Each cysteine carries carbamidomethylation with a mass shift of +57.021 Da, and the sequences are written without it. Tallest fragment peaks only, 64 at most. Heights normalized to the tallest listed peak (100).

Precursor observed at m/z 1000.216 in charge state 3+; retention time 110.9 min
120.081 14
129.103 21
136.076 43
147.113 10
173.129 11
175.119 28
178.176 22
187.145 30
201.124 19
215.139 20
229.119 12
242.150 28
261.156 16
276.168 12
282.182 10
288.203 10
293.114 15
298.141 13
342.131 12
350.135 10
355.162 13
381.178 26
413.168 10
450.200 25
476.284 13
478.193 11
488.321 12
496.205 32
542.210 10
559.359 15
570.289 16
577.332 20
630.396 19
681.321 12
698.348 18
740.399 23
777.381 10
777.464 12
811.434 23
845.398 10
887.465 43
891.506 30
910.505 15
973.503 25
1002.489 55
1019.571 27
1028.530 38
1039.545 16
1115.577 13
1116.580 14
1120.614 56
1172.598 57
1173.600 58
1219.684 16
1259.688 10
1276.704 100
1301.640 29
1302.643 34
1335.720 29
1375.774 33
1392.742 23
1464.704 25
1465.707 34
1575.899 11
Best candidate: IQVNDQIVEVDGISLVGVTQNFAATVLR
P(correct): 99%
Close rivals: n/a
Mods: none
Chemical formula: C132H220N36O43
Calculated mass: 2997.6135 Da
Share of listed intensity explained: 35%
Backbone bonds with an ion: 19 of 27
Fragment assignments:
120.08  immonium F
175.12  y1
242.15  b2
288.20  y2
488.32  y4
559.36  y5
570.29  b5
630.40  y6
681.32  b6-NH3
698.35  b6
777.46  y7
811.43  b7
891.51  y8
910.51  b8
1019.57  y9
1039.55  b9
1120.61  y10
1219.68  y11
1259.69  y12-NH3
1276.70  y12
1375.77  y13
1575.90  y15
Likely interfering peptide: TLSSSTQASIEIDSLYEGIDFYTSITR, charge 3, m/z 999.83; its peaks: b2 215.14, y2 276.17, y4 476.28, y5 577.33, y6 740.40, y7 887.47, y8 1002.49, y9 1115.58, y10 1172.60, y11 1301.64, y12 1464.70

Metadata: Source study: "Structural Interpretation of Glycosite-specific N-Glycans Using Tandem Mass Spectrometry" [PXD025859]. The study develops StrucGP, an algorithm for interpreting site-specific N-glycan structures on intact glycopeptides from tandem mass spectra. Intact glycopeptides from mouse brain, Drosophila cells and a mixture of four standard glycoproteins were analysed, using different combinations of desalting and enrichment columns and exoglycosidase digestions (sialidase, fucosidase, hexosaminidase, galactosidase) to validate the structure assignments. Sample conditions: organism: Mus musculus; material: brain; treatment: untreated; extract: MAX glycopeptide enrichment. Proteolytic enzyme: trypsin. Fragment spectra were generated by HCD and measured on Orbitrap Fusion Lumos.